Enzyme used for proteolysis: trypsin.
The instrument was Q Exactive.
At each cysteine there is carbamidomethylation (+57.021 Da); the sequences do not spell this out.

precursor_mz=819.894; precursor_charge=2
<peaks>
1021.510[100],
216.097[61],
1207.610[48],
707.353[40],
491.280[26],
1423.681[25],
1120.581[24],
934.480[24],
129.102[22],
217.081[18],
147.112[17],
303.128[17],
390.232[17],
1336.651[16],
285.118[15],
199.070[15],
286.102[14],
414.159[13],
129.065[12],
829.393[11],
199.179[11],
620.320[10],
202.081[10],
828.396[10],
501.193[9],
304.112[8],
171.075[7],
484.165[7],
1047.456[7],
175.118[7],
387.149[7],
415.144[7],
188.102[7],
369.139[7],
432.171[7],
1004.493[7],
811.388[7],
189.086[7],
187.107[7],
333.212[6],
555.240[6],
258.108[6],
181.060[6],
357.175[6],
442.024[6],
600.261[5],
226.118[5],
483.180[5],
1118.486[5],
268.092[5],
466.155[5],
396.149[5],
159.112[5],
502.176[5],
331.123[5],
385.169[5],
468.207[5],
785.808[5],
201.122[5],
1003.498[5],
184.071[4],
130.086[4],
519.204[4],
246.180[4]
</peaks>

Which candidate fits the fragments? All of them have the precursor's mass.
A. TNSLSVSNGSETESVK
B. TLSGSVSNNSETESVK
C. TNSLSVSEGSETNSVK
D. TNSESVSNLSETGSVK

Result: D, TNSESVSNLSETGSVK. The number of matched b and y ions is 7 for A, 3 for B, 7 for C and 17 for D.

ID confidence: 99%
Assigned peaks:
147.112,y1
246.180,y2
333.212,y3
390.232,y4
491.280,y5
620.320,y6
707.353,y7
934.480,y9
1021.510,y10
1120.581,y11
1207.610,y12
1336.651,y13
1423.681,y14
216.097,b2
303.128,b3
432.171,b4
519.204,b5
129.102,y1-18
130.086,y1-17
1003.498,y10-18
1004.493,y10-17
199.070,b2-17
285.118,b3-18
286.102,b3-17
414.159,b4-18
415.144,b4-17
501.193,b5-18
502.176,b5-17
600.261,b6-18
188.102,a2
159.112,int(SV-28)
184.071,int(NS-18)
187.107,int(SV)
189.086,int(SE-28)
201.122,int(LS)
202.081,int(NS)
217.081,int(SE)
304.112,int(SES)
331.123,int(NSE)